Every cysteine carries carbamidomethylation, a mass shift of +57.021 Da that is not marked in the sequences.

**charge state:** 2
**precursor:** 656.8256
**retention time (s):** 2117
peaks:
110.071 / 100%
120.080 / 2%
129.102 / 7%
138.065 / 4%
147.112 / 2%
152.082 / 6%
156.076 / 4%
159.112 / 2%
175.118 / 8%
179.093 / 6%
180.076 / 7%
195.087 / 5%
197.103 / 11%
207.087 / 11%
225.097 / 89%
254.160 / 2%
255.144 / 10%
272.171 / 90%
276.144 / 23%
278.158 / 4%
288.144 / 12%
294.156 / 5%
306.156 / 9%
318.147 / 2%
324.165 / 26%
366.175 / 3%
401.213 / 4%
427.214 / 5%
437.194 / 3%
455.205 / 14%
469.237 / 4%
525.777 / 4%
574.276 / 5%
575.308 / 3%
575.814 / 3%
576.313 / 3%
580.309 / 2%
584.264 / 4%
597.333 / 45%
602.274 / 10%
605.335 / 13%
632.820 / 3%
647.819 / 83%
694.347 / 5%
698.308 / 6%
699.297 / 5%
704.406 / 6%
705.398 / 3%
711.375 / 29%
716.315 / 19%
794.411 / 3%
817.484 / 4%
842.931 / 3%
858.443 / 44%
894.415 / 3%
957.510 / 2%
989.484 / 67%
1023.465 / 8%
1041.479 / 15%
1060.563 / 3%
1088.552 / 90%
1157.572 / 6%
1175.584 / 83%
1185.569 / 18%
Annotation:
mz,ion
175.118,y1 +R
272.171,y2 +P
401.213,y3 +E
597.333,y5 +PV
711.375,y6 +N
858.443,y7 +F
989.484,y8 +M
1088.552,y9 +V
1175.584,y10 +S
225.097,b2 +HS
324.165,b3 +V
455.205,b4 +M
602.274,b5 +F
716.315,b6 +N
1041.479,b9 +PVE
254.160,y2-18
255.144,y2-17
580.309,y5-17
694.347,y6-17
1157.572,y10-18
207.087,b2-18
306.156,b3-18
437.194,b4-18
584.264,b5-18
698.308,b6-18
1023.465,b9-18
197.103,a2
427.214,a4
574.276,a5
647.819,precursor-18^2+
318.147,SVM internal
110.071,H immonium
120.080,F immonium
Suggested sequence: HSVMFNPVEPR (99%)
Elemental formula: C58H89N17O16S
Calculated mass: 1311.6394 Da
Matched intensity: 84%
From protein: DDB1- and CUL4-associated factor 5 (DCAF5, Q96JK2)
Organism: Homo sapiens
Residues the ladder does not order: P7-V8

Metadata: Organism(s): Homo sapiens. Fragmented using HCD.